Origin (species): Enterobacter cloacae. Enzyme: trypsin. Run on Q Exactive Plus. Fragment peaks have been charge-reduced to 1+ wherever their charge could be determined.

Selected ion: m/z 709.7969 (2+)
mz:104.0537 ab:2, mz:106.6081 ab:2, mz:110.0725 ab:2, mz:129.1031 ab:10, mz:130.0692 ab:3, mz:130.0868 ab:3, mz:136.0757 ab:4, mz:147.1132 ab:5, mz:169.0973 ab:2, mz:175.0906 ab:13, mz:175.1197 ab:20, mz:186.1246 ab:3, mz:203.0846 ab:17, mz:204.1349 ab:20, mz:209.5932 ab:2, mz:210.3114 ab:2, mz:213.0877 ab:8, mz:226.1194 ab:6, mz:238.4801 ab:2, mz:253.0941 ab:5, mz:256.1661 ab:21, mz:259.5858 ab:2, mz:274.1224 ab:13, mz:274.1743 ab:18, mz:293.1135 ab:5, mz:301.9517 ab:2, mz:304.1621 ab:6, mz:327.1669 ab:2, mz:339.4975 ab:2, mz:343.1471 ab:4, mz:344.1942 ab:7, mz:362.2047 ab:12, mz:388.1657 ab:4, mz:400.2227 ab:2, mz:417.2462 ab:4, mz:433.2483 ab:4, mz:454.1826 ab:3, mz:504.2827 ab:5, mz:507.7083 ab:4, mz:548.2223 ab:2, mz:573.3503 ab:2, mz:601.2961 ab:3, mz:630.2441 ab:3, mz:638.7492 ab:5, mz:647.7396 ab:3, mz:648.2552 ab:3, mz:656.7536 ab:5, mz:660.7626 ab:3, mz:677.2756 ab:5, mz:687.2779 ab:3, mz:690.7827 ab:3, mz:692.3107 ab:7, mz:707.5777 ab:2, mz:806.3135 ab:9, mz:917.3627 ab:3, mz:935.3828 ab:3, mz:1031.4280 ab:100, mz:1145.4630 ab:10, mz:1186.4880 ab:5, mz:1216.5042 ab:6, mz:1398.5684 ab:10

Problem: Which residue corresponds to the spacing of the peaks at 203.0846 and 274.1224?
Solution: The observed gap, 71.0378, agrees with the residue mass of alanine (A), 71.0371.

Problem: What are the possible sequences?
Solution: MAANPQEEDEER, 99%

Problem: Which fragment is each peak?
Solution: imm. M = 104.0537; a2 = 175.0906; y1 = 175.1197; b2 = 203.0846; int(PQ) = 226.1194; b3 = 274.1224; y2 = 304.1621; b4 = 388.1657; y8-NH3²⁺ = 507.7083; y4 = 548.2223; y5 = 677.2756; y6 = 806.3135; y7-NH3 = 917.3627; y8 = 1031.4280; y9 = 1145.4630; y10 = 1216.5042

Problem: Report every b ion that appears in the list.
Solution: b2, b3 and b4.

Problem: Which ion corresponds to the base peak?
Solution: m/z 1031.4280 represents y8, namely the last 8 residues (PQEEDEER), charge 1+.

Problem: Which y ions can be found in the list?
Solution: y1, y2, y4, y5, y6, y8, y9 and y10.

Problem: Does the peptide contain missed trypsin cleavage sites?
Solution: None were missed.